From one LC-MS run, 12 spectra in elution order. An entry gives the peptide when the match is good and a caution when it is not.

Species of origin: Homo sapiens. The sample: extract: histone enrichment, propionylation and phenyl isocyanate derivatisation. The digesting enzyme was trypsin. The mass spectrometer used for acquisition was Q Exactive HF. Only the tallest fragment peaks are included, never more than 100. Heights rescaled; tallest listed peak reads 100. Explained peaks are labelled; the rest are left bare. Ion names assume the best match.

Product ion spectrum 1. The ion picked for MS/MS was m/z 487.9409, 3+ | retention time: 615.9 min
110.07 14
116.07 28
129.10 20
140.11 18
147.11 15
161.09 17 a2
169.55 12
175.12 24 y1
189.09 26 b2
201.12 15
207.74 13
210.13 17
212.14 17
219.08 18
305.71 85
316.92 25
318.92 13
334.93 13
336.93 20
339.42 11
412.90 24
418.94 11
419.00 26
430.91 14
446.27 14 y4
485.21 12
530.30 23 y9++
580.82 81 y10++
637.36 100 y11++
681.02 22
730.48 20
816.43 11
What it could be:
#1 STITSREIQTAVR (prob. 85%)
Elemental formula: C60H108N20O22
Calculated monoisotopic mass: 1460.7947 Da
Measured neutral mass: 1460.801 Da
Order not shown by the fragments: S1-T2, S5-Q9, T10-V12

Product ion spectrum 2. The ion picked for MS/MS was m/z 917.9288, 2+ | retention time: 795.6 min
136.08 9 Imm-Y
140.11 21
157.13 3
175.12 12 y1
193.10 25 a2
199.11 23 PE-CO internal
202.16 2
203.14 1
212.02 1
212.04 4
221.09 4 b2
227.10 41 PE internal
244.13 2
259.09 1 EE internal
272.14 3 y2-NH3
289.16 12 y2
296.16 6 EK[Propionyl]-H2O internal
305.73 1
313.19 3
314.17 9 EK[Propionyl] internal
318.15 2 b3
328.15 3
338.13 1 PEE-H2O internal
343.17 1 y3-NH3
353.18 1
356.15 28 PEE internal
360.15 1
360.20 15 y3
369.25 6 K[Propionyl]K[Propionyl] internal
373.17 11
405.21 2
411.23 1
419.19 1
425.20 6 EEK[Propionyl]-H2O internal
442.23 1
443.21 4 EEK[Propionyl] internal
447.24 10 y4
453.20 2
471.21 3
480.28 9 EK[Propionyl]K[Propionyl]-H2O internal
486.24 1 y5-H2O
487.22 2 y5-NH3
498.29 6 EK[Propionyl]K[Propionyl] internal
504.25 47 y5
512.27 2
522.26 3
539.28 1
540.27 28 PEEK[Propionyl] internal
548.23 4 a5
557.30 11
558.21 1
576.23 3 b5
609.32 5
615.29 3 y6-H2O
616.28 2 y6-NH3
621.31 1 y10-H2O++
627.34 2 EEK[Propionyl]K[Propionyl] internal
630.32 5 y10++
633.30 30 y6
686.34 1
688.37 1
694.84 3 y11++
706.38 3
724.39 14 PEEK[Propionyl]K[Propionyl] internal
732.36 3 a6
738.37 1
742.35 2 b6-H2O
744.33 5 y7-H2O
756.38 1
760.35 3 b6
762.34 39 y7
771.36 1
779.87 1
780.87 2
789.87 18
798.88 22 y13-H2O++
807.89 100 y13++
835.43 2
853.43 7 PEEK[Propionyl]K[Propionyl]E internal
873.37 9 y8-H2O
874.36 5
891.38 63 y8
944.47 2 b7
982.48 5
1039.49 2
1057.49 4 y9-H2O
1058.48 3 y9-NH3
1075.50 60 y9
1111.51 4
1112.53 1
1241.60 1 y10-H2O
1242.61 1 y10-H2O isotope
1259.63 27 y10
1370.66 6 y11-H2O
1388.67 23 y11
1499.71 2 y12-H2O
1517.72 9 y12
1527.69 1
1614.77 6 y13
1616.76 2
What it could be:
#1 GYPEEK[Propionyl]K[Propionyl]EEEGSANR (prob. 90%)
Elemental formula: C77H119N21O31
Calculated monoisotopic mass: 1833.8381 Da
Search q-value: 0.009
Source protein: Chromogranin-A (CHGA, P10645)
Location: 413-427
Measured neutral mass: 1833.843 Da
Order not shown by the fragments: G1-Y2

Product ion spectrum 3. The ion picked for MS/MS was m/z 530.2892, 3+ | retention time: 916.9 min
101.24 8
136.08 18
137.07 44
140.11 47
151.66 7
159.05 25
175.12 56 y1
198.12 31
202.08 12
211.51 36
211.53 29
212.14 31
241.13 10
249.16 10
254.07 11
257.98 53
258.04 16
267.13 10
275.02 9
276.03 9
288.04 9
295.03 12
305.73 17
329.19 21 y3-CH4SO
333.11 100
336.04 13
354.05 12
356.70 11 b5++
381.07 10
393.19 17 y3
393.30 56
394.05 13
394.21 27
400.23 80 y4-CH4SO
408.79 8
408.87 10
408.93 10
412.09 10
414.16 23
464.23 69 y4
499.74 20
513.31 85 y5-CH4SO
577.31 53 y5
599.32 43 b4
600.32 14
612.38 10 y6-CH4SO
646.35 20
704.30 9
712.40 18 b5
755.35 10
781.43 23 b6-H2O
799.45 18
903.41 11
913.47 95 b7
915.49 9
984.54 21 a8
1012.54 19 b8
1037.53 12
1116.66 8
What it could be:
#1 K[Propionyl]REELSNVLAAM[Oxidation]R (prob. 90%)
Elemental formula: C66H117N21O22S
Calculated monoisotopic mass: 1587.8403 Da
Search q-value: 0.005
Source protein: Large ribosomal subunit protein eL36 (RPL36, Q9Y3U8)
Location: 86-98
Measured neutral mass: 1587.846 Da
Order not shown by the fragments: K1-E4, S6-N7, A11-M12

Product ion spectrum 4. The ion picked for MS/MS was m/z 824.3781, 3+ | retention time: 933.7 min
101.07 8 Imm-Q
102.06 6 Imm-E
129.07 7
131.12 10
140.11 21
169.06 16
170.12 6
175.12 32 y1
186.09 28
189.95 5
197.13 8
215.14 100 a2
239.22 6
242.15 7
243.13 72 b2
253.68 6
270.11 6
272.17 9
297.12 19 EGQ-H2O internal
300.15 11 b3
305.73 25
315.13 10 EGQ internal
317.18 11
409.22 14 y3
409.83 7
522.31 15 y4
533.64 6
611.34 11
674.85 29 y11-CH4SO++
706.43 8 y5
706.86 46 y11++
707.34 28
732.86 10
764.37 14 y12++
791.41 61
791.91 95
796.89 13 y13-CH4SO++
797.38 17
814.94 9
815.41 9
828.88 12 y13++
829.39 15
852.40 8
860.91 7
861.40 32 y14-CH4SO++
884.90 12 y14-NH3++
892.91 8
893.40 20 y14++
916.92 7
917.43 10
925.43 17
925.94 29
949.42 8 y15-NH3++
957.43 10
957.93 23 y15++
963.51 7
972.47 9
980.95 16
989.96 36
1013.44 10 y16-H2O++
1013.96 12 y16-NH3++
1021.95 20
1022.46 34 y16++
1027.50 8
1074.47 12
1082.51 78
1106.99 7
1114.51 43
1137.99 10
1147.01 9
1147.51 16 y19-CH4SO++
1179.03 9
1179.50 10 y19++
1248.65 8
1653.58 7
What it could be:
#1 LEGQEEEEDNRDSSM[Oxidation]K[Propionyl]LSFR (prob. 90%)
Elemental formula: C100H159N29O42S
Calculated monoisotopic mass: 2470.0918 Da
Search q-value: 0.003
Source protein: Chromogranin-A (CHGA, P10645)
Location: 358-377
Measured neutral mass: 2470.112 Da
Order not shown by the fragments: N10-M15, S18-F19

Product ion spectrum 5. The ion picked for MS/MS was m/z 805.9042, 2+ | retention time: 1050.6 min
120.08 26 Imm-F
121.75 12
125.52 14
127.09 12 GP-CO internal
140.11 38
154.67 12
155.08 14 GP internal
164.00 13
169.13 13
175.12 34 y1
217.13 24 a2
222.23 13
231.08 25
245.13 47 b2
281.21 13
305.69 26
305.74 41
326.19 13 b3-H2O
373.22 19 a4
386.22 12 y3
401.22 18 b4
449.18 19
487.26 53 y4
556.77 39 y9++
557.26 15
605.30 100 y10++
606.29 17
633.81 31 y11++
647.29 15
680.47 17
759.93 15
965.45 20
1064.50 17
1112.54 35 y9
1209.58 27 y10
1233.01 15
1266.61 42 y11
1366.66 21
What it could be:
#1 FPVGPPK[Propionyl]NDDTPNR as its M+1 isotope (prob. 90%)
Elemental formula: C71H108N20O23
Calculated monoisotopic mass: 1608.7896 Da
Source protein: Secretogranin-2 (SCG2, P13521)
Location: 569-582
Measured neutral mass: 1609.794 Da (M+1 peak)
Order not shown by the fragments: F1-P2, P6-D10, P12-N13

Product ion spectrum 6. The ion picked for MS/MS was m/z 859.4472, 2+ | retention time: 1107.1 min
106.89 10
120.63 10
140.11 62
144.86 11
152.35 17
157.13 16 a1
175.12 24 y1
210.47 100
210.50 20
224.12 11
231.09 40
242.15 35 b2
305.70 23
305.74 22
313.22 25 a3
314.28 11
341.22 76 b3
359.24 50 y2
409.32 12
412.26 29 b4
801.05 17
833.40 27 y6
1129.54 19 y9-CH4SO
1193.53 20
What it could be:
#1 K[Propionyl]GVAINM[Oxidation]VTEEDK[Propionyl]R (prob. 85%)
Elemental formula: C72H124N20O26S
Calculated monoisotopic mass: 1716.8716 Da
Source protein: Eukaryotic initiation factor 4A-I (EIF4A1, P60842)
Location: 369-382
Measured neutral mass: 1716.880 Da
Order not shown by the fragments: K1-G2, I5-V8, T9-D12

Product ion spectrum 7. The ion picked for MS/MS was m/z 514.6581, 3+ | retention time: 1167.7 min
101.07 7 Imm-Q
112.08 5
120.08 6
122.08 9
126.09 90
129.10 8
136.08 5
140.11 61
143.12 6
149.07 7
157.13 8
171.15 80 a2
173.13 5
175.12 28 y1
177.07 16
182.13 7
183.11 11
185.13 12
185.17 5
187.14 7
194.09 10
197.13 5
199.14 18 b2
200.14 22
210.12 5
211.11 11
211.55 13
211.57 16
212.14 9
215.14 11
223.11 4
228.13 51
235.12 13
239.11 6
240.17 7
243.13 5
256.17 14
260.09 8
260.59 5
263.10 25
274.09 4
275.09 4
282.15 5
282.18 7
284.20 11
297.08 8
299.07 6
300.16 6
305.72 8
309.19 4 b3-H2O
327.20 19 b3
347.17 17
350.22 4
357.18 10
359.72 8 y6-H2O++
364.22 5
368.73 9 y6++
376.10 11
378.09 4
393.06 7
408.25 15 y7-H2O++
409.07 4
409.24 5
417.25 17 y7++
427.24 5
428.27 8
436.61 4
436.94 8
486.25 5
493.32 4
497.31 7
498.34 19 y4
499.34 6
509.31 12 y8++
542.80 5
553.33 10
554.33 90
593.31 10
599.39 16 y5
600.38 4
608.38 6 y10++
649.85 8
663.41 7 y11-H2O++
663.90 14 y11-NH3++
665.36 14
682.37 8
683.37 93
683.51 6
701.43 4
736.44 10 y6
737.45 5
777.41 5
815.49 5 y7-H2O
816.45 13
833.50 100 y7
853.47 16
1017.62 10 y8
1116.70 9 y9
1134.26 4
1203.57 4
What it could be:
#1 VVQVVK[Propionyl]PHTPLIR (prob. 90%)
Elemental formula: C72H124N20O17
Calculated monoisotopic mass: 1540.9453 Da
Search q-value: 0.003
Source protein: Alpha-ketoglutarate dehydrogenase component 4 (KGD4, P82909)
Location: 12-24
Measured neutral mass: 1540.952 Da
Order not shown by the fragments: P10-I12

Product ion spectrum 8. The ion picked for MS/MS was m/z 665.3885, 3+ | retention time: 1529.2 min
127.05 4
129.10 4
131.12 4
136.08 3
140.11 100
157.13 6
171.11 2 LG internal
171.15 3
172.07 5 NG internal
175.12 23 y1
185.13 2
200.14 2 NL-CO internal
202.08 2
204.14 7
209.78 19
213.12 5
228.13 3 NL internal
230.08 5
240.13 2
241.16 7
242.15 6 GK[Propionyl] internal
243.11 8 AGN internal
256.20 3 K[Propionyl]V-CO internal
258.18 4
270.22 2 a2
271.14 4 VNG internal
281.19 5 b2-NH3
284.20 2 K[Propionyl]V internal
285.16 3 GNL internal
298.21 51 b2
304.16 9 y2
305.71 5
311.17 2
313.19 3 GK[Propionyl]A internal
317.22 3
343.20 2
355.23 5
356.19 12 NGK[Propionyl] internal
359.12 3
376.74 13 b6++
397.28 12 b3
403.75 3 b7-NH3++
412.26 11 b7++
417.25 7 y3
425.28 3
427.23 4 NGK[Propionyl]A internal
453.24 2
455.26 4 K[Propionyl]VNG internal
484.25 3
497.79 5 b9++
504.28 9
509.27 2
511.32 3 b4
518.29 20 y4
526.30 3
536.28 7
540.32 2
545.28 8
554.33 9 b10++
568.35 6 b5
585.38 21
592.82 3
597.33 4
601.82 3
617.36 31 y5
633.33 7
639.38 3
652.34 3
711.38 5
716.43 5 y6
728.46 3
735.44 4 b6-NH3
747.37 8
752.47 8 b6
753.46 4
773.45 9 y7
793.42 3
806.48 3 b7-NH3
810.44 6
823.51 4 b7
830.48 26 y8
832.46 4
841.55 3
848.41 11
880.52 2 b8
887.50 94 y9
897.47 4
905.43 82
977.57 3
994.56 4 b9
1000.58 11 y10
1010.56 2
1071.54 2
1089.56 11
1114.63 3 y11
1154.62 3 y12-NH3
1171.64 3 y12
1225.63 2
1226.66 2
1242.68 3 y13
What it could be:
#1 IK[Propionyl]VNGK[Propionyl]AGNLGGGVVTIER (prob. 80%)
Measured neutral mass: 1993.144 Da

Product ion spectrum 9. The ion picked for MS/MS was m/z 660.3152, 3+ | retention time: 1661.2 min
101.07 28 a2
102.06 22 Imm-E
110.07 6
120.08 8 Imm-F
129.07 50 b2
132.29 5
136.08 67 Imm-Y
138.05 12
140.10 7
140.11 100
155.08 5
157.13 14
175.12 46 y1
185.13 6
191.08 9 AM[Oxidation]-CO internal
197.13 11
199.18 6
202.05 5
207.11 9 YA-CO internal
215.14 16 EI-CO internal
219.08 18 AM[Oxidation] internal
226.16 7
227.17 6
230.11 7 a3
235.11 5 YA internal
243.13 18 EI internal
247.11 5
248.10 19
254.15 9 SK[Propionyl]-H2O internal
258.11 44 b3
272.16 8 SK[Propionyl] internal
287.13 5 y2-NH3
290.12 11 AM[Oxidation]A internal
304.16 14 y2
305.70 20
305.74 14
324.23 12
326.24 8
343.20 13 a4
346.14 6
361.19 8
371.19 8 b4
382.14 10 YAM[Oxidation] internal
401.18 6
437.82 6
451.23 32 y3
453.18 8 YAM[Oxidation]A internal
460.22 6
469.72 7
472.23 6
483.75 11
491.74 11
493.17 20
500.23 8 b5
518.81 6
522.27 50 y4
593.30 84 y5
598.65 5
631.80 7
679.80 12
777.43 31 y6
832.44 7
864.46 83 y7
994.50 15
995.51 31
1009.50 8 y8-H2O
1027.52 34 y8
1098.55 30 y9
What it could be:
#1 GAEIEYAM[Oxidation]AYSK[Propionyl]AAFER (prob. 90%)
Elemental formula: C88H131N21O29S
Calculated monoisotopic mass: 1977.9142 Da
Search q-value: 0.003
Source protein: Myeloid-derived growth factor (MYDGF, Q969H8)
Location: 114-130
Measured neutral mass: 1977.924 Da
Order not shown by the fragments: G1-A2, Y6-M8

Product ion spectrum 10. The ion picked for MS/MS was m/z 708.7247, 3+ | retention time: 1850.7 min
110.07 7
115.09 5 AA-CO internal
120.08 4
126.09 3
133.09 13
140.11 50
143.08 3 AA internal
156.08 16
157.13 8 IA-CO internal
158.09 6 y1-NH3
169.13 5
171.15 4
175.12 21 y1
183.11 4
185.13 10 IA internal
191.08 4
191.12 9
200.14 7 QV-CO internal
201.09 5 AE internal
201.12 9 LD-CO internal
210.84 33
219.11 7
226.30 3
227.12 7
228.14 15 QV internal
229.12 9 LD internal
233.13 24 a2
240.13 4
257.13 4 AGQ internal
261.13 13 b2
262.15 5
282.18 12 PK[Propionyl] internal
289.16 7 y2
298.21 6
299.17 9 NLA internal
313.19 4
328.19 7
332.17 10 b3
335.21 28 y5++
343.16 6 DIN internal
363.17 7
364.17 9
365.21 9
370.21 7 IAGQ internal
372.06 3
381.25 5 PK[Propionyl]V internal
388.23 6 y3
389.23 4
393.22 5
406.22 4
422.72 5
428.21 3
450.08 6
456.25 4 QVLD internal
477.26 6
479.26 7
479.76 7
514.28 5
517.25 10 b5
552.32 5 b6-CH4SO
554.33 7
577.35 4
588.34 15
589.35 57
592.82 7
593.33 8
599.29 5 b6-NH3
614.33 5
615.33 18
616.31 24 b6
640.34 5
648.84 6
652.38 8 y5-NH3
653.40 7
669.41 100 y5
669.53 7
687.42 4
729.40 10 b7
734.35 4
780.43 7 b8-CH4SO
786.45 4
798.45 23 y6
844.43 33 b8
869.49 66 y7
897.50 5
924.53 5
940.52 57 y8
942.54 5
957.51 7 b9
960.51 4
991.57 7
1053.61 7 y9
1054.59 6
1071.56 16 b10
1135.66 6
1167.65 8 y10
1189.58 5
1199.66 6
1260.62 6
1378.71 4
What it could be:
#1 M[Oxidation]IAGQVLDINLAAEPK[Propionyl]VNR (prob. 90%)
Elemental formula: C92H158N26O29S
Calculated monoisotopic mass: 2123.1409 Da
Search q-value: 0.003
Source protein: Heterogeneous nuclear ribonucleoproteins C1/C2 (HNRNPC, P07910)
Location: 74-92
Measured neutral mass: 2123.152 Da
Order not shown by the fragments: M1-I2, G4-Q5, P15-K16

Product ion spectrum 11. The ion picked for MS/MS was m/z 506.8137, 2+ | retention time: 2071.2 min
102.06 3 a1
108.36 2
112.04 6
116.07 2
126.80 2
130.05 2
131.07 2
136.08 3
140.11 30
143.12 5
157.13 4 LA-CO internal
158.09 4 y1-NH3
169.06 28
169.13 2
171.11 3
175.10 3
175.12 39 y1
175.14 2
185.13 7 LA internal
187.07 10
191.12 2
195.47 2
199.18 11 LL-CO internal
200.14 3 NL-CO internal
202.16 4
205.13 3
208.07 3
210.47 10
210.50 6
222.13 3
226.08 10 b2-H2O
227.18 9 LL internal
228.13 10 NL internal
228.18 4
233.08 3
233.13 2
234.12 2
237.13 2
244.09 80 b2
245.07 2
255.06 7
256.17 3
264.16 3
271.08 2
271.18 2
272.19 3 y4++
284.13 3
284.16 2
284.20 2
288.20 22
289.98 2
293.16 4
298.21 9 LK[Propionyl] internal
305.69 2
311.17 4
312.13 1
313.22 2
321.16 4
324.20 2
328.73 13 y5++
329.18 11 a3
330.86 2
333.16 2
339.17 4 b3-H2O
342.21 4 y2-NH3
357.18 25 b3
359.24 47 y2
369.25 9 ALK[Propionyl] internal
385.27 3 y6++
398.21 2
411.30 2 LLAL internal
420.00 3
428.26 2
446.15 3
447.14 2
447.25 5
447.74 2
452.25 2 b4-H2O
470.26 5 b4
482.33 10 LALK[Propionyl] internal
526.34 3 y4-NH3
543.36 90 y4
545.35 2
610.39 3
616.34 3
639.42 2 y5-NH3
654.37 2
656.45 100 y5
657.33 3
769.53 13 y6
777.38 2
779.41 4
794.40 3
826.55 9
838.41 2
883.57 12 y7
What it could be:
#1 ENLLALK[Propionyl]R (prob. 75%)
Measured neutral mass: 1011.613 Da

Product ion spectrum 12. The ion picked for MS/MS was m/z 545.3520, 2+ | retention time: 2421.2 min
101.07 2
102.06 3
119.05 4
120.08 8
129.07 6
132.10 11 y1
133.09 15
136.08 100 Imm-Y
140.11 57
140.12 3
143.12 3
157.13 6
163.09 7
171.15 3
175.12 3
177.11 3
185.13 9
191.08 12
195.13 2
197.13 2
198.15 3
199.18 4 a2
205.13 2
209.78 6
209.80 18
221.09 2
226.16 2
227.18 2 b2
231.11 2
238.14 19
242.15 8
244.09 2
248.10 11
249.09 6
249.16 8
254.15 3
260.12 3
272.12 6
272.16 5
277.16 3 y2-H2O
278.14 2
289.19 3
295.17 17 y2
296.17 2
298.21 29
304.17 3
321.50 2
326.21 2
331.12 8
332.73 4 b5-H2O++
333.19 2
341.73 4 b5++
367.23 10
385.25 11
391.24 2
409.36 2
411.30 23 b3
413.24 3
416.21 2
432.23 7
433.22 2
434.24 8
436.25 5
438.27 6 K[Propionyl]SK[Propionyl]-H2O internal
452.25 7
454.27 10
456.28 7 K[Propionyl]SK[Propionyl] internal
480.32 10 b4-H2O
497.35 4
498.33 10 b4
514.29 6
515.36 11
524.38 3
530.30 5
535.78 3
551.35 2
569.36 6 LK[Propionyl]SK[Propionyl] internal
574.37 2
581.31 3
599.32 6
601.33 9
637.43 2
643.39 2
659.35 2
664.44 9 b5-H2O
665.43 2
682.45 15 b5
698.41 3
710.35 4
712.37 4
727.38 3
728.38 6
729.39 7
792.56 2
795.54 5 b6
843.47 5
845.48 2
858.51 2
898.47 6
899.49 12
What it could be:
#1 LLK[Propionyl]SK[Propionyl]LYL (prob. 90%)
Elemental formula: C54H92N10O13
Calculated monoisotopic mass: 1088.6845 Da
Source protein: Microsomal glutathione S-transferase 1 (MGST1, P10620)
Location: 148-155
Measured neutral mass: 1088.689 Da
Order not shown by the fragments: none